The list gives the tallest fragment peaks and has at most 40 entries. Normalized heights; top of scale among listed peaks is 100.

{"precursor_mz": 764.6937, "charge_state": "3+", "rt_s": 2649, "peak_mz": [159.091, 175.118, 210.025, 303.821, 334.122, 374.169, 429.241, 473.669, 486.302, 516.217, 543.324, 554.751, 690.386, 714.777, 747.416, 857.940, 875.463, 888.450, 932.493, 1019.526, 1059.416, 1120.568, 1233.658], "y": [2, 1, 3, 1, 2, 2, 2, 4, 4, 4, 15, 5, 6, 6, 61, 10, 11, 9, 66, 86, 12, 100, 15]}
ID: WM(+15.99)NNC(+57.02)HSLITSGQGFGPTIR
Confidence: 95%
Mods: oxidation on M2 and carbamidomethylation on C5; Chemical formula: C98H150N30O30S2; Calculated mass: 2291.0576 Da; Precursor mass error: +0.7 ppm; Share of listed intensity explained: 91%; Bonds covered: 12 of 19; Observed mass: 2291.059 Da; Residues the ladder does not order: W1-M2, N3-S7, P17-I19
Marked peaks:
| m/z | ion |
|---|---|
| 1120.57 | y11 |
| 1019.53 | y10 |
| 932.49 | y9 |
| 747.42 | y7 |
| 1233.66 | y12 |
| 543.32 | y5 |
| 1059.42 | b8 |
| 875.46 | y8 |
| 690.39 | y6 |
| 486.30 | y4 |
| 473.67 | b7 2+ |
| 429.24 | y8-H2O 2+ |
| 159.09 | immonium W |
| 334.12 | b2 |
| 374.17 | internal TSGQ |
| 175.12 | y1 |

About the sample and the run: The proteins were cleaved with trypsin. Instrument = Q Exactive.